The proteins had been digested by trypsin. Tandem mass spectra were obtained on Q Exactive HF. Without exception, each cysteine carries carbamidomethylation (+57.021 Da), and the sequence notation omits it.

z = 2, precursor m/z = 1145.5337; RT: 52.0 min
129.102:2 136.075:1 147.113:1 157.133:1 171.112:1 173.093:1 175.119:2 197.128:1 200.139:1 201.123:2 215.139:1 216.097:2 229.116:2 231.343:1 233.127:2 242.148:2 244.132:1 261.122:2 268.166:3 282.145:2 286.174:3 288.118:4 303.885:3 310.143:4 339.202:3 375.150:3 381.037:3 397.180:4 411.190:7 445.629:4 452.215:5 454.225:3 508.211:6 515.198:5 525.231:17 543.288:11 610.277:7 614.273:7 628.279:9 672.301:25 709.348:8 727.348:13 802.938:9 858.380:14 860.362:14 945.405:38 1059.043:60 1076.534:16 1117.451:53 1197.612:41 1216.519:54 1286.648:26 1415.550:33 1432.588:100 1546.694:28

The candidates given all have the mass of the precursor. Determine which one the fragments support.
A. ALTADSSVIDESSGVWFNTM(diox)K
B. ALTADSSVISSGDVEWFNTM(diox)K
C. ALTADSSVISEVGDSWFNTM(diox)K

ALTADSSVISEVGDSWFNTM(diox)K, labeled C. Matched b and y ions by option: 8 for A, 8 for B and 11 for C.

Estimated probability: 0.90
Annotated peaks: 1432.588 [y12], 1216.519 [y10], 1117.451 [y9], 945.405 [y7], 1415.550 [y12-NH3], 672.301 [y5], 525.231 [y4], 858.380 [y6], 727.348 [b8-H2O], 628.279 [b7-H2O], 411.190 [y3], 508.211 [y4-NH3], 310.143 [y2], 288.118 [internal-TAD], 454.225 [b5-H2O], 375.150 [internal-TADS], 268.166 [b3-H2O], 286.174 [b3], 339.202 [b4-H2O], 129.102 [y1-H2O], 201.123 [internal-IS], 229.116 [internal-EV], 216.097 [internal-NT], 147.113 [y1], 157.133 [a2], 197.128 [internal-LT-H2O], 215.139 [internal-LT], 173.093 [internal-TA]